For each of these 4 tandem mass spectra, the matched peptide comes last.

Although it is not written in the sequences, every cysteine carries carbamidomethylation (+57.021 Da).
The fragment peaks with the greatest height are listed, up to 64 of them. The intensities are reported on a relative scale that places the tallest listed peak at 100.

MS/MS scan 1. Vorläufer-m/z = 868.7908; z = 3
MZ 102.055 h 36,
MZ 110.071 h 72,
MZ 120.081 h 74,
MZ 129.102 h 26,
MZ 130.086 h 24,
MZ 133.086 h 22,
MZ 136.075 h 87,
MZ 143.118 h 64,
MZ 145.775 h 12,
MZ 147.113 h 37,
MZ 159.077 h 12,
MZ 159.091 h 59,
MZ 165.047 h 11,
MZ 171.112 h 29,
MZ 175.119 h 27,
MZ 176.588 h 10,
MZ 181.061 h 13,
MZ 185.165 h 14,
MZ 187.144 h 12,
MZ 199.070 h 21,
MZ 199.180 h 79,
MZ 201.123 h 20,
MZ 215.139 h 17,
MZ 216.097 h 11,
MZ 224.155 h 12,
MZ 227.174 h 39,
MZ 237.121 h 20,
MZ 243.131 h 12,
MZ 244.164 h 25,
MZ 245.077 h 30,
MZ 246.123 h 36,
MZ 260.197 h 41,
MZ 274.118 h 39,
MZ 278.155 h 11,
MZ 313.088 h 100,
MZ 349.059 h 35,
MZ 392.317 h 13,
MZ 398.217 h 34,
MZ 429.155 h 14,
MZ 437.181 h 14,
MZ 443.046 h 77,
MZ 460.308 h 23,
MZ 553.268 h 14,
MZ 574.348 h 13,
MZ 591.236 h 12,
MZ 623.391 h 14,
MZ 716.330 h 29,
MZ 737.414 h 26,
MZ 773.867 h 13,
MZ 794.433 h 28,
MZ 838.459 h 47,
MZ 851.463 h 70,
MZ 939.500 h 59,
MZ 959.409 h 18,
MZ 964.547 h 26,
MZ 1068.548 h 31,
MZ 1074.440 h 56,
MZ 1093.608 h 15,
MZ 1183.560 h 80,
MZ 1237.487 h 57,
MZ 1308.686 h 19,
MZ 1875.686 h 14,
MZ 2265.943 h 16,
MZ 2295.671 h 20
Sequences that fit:
1. LFHPSVLGLESAGIDETTYNSILK | 99%
Precursor mass error: +0.9 ppm
Fragment annotation:
MZ 102.055 h 36 assignment immonium E,
MZ 110.071 h 72 assignment immonium H,
MZ 120.081 h 74 assignment immonium F,
MZ 129.102 h 26 assignment y1-H2O,
MZ 130.086 h 24 assignment y1-NH3,
MZ 133.086 h 22 assignment unassigned,
MZ 136.075 h 87 assignment immonium Y,
MZ 143.118 h 64 assignment unassigned,
MZ 145.775 h 12 assignment unassigned,
MZ 147.113 h 37 assignment y1,
MZ 159.077 h 12 assignment unassigned,
MZ 159.091 h 59 assignment unassigned,
MZ 165.047 h 11 assignment unassigned,
MZ 171.112 h 29 assignment unassigned,
MZ 175.119 h 27 assignment unassigned,
MZ 176.588 h 10 assignment unassigned,
MZ 181.061 h 13 assignment unassigned,
MZ 185.165 h 14 assignment unassigned,
MZ 187.144 h 12 assignment y3^2+,
MZ 199.070 h 21 assignment unassigned,
MZ 199.180 h 79 assignment unassigned,
MZ 201.123 h 20 assignment unassigned,
MZ 215.139 h 17 assignment unassigned,
MZ 216.097 h 11 assignment internal SAG,
MZ 224.155 h 12 assignment unassigned,
MZ 227.174 h 39 assignment unassigned,
MZ 237.121 h 20 assignment unassigned,
MZ 243.131 h 12 assignment unassigned,
MZ 244.164 h 25 assignment unassigned,
MZ 245.077 h 30 assignment unassigned,
MZ 246.123 h 36 assignment unassigned,
MZ 260.197 h 41 assignment y2,
MZ 274.118 h 39 assignment unassigned,
MZ 278.155 h 11 assignment unassigned,
MZ 313.088 h 100 assignment unassigned,
MZ 349.059 h 35 assignment unassigned,
MZ 392.317 h 13 assignment unassigned,
MZ 398.217 h 34 assignment b3,
MZ 429.155 h 14 assignment unassigned,
MZ 437.181 h 14 assignment unassigned,
MZ 443.046 h 77 assignment unassigned,
MZ 460.308 h 23 assignment y4,
MZ 553.268 h 14 assignment unassigned,
MZ 574.348 h 13 assignment y5,
MZ 591.236 h 12 assignment unassigned,
MZ 623.391 h 14 assignment unassigned,
MZ 716.330 h 29 assignment unassigned,
MZ 737.414 h 26 assignment y6,
MZ 773.867 h 13 assignment unassigned,
MZ 794.433 h 28 assignment unassigned,
MZ 838.459 h 47 assignment y7,
MZ 851.463 h 70 assignment b8,
MZ 939.500 h 59 assignment y8,
MZ 959.409 h 18 assignment unassigned,
MZ 964.547 h 26 assignment b9,
MZ 1068.548 h 31 assignment y9,
MZ 1074.440 h 56 assignment unassigned,
MZ 1093.608 h 15 assignment b10,
MZ 1183.560 h 80 assignment y10,
MZ 1237.487 h 57 assignment unassigned,
MZ 1308.686 h 19 assignment b13,
MZ 1875.686 h 14 assignment unassigned,
MZ 2265.943 h 16 assignment unassigned,
MZ 2295.671 h 20 assignment unassigned

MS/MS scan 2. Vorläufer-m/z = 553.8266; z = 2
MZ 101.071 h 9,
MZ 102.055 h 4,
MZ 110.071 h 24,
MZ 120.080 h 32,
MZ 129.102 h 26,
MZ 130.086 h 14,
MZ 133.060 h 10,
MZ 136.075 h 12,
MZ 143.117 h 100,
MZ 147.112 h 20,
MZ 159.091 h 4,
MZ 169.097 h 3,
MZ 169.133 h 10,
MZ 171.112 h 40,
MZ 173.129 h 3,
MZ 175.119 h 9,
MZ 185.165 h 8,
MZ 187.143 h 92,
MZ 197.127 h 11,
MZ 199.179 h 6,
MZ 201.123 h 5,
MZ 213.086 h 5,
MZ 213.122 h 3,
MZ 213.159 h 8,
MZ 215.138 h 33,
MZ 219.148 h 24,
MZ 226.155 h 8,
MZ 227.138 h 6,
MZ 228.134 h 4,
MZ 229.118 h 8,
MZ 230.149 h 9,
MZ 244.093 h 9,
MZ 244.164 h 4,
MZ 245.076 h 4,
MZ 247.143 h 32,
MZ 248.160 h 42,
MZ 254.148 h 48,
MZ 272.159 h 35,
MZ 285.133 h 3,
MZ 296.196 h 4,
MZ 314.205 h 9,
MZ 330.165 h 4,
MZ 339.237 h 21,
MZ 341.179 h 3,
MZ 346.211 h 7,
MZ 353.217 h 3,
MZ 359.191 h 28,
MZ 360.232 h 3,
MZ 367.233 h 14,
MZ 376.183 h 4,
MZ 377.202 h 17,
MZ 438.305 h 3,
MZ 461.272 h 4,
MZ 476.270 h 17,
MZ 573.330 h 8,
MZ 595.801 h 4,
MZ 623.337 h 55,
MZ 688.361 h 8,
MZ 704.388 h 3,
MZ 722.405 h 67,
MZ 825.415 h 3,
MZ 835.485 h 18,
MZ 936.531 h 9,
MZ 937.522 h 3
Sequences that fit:
1. GLTLVFVETK | 99%
Precursor mass error: +0.3 ppm
Fragment annotation:
MZ 101.071 h 9 assignment unassigned,
MZ 102.055 h 4 assignment immonium E,
MZ 110.071 h 24 assignment unassigned,
MZ 120.080 h 32 assignment immonium F,
MZ 129.102 h 26 assignment y1-H2O,
MZ 130.086 h 14 assignment y1-NH3,
MZ 133.060 h 10 assignment unassigned,
MZ 136.075 h 12 assignment unassigned,
MZ 143.117 h 100 assignment a2,
MZ 147.112 h 20 assignment y1,
MZ 159.091 h 4 assignment unassigned,
MZ 169.097 h 3 assignment unassigned,
MZ 169.133 h 10 assignment unassigned,
MZ 171.112 h 40 assignment b2,
MZ 173.129 h 3 assignment unassigned,
MZ 175.119 h 9 assignment unassigned,
MZ 185.165 h 8 assignment internal LV-CO,
MZ 187.143 h 92 assignment internal LT-CO,
MZ 197.127 h 11 assignment internal LT-H2O,
MZ 199.179 h 6 assignment unassigned,
MZ 201.123 h 5 assignment internal VE-CO,
MZ 213.086 h 5 assignment unassigned,
MZ 213.122 h 3 assignment unassigned,
MZ 213.159 h 8 assignment internal LV,
MZ 215.138 h 33 assignment internal LT,
MZ 219.148 h 24 assignment internal VF-CO,
MZ 226.155 h 8 assignment unassigned,
MZ 227.138 h 6 assignment unassigned,
MZ 228.134 h 4 assignment unassigned,
MZ 229.118 h 8 assignment internal VE,
MZ 230.149 h 9 assignment y2-H2O,
MZ 244.093 h 9 assignment unassigned,
MZ 244.164 h 4 assignment a3,
MZ 245.076 h 4 assignment unassigned,
MZ 247.143 h 32 assignment internal VF,
MZ 248.160 h 42 assignment y2,
MZ 254.148 h 48 assignment b3-H2O,
MZ 272.159 h 35 assignment b3,
MZ 285.133 h 3 assignment unassigned,
MZ 296.196 h 4 assignment internal TLV-H2O,
MZ 314.205 h 9 assignment internal TLV,
MZ 330.165 h 4 assignment internal VET,
MZ 339.237 h 21 assignment unassigned,
MZ 341.179 h 3 assignment unassigned,
MZ 346.211 h 7 assignment internal VFV,
MZ 353.217 h 3 assignment unassigned,
MZ 359.191 h 28 assignment y3-H2O,
MZ 360.232 h 3 assignment unassigned,
MZ 367.233 h 14 assignment b4-H2O,
MZ 376.183 h 4 assignment internal FVE,
MZ 377.202 h 17 assignment y3,
MZ 438.305 h 3 assignment unassigned,
MZ 461.272 h 4 assignment internal TLVF,
MZ 476.270 h 17 assignment y4,
MZ 573.330 h 8 assignment unassigned,
MZ 595.801 h 4 assignment unassigned,
MZ 623.337 h 55 assignment y5,
MZ 688.361 h 8 assignment unassigned,
MZ 704.388 h 3 assignment y6-H2O,
MZ 722.405 h 67 assignment y6,
MZ 825.415 h 3 assignment unassigned,
MZ 835.485 h 18 assignment y7,
MZ 936.531 h 9 assignment y8,
MZ 937.522 h 3 assignment unassigned

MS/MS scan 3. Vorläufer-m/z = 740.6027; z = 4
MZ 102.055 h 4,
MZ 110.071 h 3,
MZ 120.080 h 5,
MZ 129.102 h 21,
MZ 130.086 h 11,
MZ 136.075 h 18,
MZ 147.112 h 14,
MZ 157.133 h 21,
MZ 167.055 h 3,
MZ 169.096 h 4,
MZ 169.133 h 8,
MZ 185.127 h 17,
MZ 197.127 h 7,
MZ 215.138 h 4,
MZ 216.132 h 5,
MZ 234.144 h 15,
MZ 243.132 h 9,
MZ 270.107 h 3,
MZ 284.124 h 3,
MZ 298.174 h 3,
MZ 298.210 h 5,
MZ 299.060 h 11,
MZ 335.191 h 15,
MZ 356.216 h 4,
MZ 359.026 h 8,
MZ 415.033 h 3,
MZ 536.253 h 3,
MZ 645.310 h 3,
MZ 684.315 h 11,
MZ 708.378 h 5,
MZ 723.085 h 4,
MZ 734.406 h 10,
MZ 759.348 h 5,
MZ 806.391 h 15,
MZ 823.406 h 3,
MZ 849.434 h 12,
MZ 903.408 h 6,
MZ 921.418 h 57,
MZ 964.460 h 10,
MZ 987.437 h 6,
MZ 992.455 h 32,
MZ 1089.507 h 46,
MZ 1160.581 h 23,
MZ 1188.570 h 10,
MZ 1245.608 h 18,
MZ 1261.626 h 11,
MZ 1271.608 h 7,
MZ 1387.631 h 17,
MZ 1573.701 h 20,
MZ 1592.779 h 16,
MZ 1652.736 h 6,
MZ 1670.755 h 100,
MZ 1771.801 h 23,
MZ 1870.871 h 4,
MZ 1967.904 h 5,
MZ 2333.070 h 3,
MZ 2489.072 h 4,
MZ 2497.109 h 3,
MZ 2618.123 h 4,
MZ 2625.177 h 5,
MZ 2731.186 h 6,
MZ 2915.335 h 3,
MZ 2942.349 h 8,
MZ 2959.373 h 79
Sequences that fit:
1. ALLELLDDAPVTPGETRPAYDGYETSK + a calcium ion in place of two protons (+37.947 Da) (site open) | 90%
Fragment annotation:
MZ 102.055 h 4 assignment immonium E,
MZ 110.071 h 3 assignment unassigned,
MZ 120.080 h 5 assignment unassigned,
MZ 129.102 h 21 assignment y1-H2O,
MZ 130.086 h 11 assignment y1-NH3,
MZ 136.075 h 18 assignment immonium Y,
MZ 147.112 h 14 assignment y1,
MZ 157.133 h 21 assignment a2,
MZ 167.055 h 3 assignment unassigned,
MZ 169.096 h 4 assignment internal AP,
MZ 169.133 h 8 assignment internal PV-CO,
MZ 185.127 h 17 assignment b2,
MZ 197.127 h 7 assignment internal PV,
MZ 215.138 h 4 assignment internal LE-CO,
MZ 216.132 h 5 assignment y2-H2O,
MZ 234.144 h 15 assignment y2,
MZ 243.132 h 9 assignment internal LE,
MZ 270.107 h 3 assignment unassigned,
MZ 284.124 h 3 assignment internal DAP,
MZ 298.174 h 3 assignment internal PVT,
MZ 298.210 h 5 assignment b3,
MZ 299.060 h 11 assignment unassigned,
MZ 335.191 h 15 assignment y3,
MZ 356.216 h 4 assignment internal LLE,
MZ 359.026 h 8 assignment unassigned,
MZ 415.033 h 3 assignment unassigned,
MZ 536.253 h 3 assignment unassigned,
MZ 645.310 h 3 assignment unassigned,
MZ 684.315 h 11 assignment y6,
MZ 708.378 h 5 assignment unassigned,
MZ 723.085 h 4 assignment unassigned,
MZ 734.406 h 10 assignment unassigned,
MZ 759.348 h 5 assignment unassigned,
MZ 806.391 h 15 assignment b7,
MZ 823.406 h 3 assignment unassigned,
MZ 849.434 h 12 assignment unassigned,
MZ 903.408 h 6 assignment b8-H2O,
MZ 921.418 h 57 assignment b8,
MZ 964.460 h 10 assignment a9,
MZ 987.437 h 6 assignment unassigned,
MZ 992.455 h 32 assignment b9,
MZ 1089.507 h 46 assignment b10,
MZ 1160.581 h 23 assignment a11,
MZ 1188.570 h 10 assignment b11,
MZ 1245.608 h 18 assignment unassigned,
MZ 1261.626 h 11 assignment unassigned,
MZ 1271.608 h 7 assignment b12-H2O,
MZ 1387.631 h 17 assignment y12,
MZ 1573.701 h 20 assignment y14,
MZ 1592.779 h 16 assignment unassigned,
MZ 1652.736 h 6 assignment y15-H2O,
MZ 1670.755 h 100 assignment y15,
MZ 1771.801 h 23 assignment y16,
MZ 1870.871 h 4 assignment y17,
MZ 1967.904 h 5 assignment unassigned,
MZ 2333.070 h 3 assignment b22,
MZ 2489.072 h 4 assignment unassigned,
MZ 2497.109 h 3 assignment unassigned,
MZ 2618.123 h 4 assignment unassigned,
MZ 2625.177 h 5 assignment b24,
MZ 2731.186 h 6 assignment unassigned,
MZ 2915.335 h 3 assignment unassigned,
MZ 2942.349 h 8 assignment unassigned,
MZ 2959.373 h 79 assignment parent

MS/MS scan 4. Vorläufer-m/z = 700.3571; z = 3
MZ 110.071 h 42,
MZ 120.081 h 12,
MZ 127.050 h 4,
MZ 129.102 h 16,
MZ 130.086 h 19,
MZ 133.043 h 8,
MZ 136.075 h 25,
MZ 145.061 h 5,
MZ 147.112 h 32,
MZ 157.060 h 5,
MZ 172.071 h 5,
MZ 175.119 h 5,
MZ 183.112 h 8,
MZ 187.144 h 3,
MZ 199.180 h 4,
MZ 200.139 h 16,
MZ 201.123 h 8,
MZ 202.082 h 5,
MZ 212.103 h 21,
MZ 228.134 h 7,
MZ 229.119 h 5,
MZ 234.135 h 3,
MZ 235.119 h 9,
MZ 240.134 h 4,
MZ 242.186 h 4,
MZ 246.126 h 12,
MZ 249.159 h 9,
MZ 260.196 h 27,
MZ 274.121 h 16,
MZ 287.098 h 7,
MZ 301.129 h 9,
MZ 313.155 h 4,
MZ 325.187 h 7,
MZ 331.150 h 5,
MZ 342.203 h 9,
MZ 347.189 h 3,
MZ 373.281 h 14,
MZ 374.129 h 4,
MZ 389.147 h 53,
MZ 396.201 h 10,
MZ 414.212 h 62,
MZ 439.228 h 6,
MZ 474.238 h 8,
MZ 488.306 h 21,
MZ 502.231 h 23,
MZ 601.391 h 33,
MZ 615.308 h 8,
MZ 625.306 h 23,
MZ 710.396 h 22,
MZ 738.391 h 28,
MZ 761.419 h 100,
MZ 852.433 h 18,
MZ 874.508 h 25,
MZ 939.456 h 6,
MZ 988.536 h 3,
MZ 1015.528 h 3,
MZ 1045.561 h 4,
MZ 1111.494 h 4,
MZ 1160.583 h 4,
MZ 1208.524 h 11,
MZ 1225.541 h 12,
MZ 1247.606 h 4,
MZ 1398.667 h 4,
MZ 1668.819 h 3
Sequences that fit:
1. IYHPNINSN(+0.98)GNICLDILK | 99%
Precursor mass error: -1.1 ppm
Fragment annotation:
MZ 110.071 h 42 assignment immonium H,
MZ 120.081 h 12 assignment unassigned,
MZ 127.050 h 4 assignment unassigned,
MZ 129.102 h 16 assignment y1-H2O,
MZ 130.086 h 19 assignment y1-NH3,
MZ 133.043 h 8 assignment immonium C(cam),
MZ 136.075 h 25 assignment immonium Y,
MZ 145.061 h 5 assignment unassigned,
MZ 147.112 h 32 assignment y1,
MZ 157.060 h 5 assignment unassigned,
MZ 172.071 h 5 assignment internal GN,
MZ 175.119 h 5 assignment unassigned,
MZ 183.112 h 8 assignment unassigned,
MZ 187.144 h 3 assignment y3^2+,
MZ 199.180 h 4 assignment unassigned,
MZ 200.139 h 16 assignment internal NI-CO,
MZ 201.123 h 8 assignment internal LD-CO,
MZ 202.082 h 5 assignment internal NS,
MZ 212.103 h 21 assignment internal PN,
MZ 228.134 h 7 assignment internal NI,
MZ 229.119 h 5 assignment internal LD,
MZ 234.135 h 3 assignment unassigned,
MZ 235.119 h 9 assignment internal HP,
MZ 240.134 h 4 assignment unassigned,
MZ 242.186 h 4 assignment y2-H2O,
MZ 246.126 h 12 assignment internal IC-CO,
MZ 249.159 h 9 assignment a2,
MZ 260.196 h 27 assignment y2,
MZ 274.121 h 16 assignment internal IC,
MZ 287.098 h 7 assignment internal N(+0.98)GN,
MZ 301.129 h 9 assignment internal YH,
MZ 313.155 h 4 assignment b5^2+,
MZ 325.187 h 7 assignment internal PNI,
MZ 331.150 h 5 assignment unassigned,
MZ 342.203 h 9 assignment internal LDI,
MZ 347.189 h 3 assignment unassigned,
MZ 373.281 h 14 assignment y3,
MZ 374.129 h 4 assignment internal NSN(+0.98)G,
MZ 389.147 h 53 assignment internal CLD,
MZ 396.201 h 10 assignment b3-H2O,
MZ 414.212 h 62 assignment b3,
MZ 439.228 h 6 assignment internal PNIN,
MZ 474.238 h 8 assignment unassigned,
MZ 488.306 h 21 assignment y4,
MZ 502.231 h 23 assignment internal ICLD,
MZ 601.391 h 33 assignment y5,
MZ 615.308 h 8 assignment y11-H2O^2+,
MZ 625.306 h 23 assignment b5,
MZ 710.396 h 22 assignment a6,
MZ 738.391 h 28 assignment b6,
MZ 761.419 h 100 assignment y6,
MZ 852.433 h 18 assignment b7,
MZ 874.508 h 25 assignment y7,
MZ 939.456 h 6 assignment b8,
MZ 988.536 h 3 assignment y8,
MZ 1015.528 h 3 assignment unassigned,
MZ 1045.561 h 4 assignment y9,
MZ 1111.494 h 4 assignment unassigned,
MZ 1160.583 h 4 assignment y10,
MZ 1208.524 h 11 assignment b11-NH3,
MZ 1225.541 h 12 assignment unassigned,
MZ 1247.606 h 4 assignment unassigned,
MZ 1398.667 h 4 assignment unassigned,
MZ 1668.819 h 3 assignment y15-NH3

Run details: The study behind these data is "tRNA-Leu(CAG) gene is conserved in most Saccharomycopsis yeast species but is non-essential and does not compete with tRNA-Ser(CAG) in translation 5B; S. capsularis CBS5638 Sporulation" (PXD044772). Sample organism: Saccharomycopsis capsularis. Protein digestion was performed with trypsin. Which instrument? Q Exactive. Fragment peaks have been charge-reduced to 1+ wherever their charge could be determined.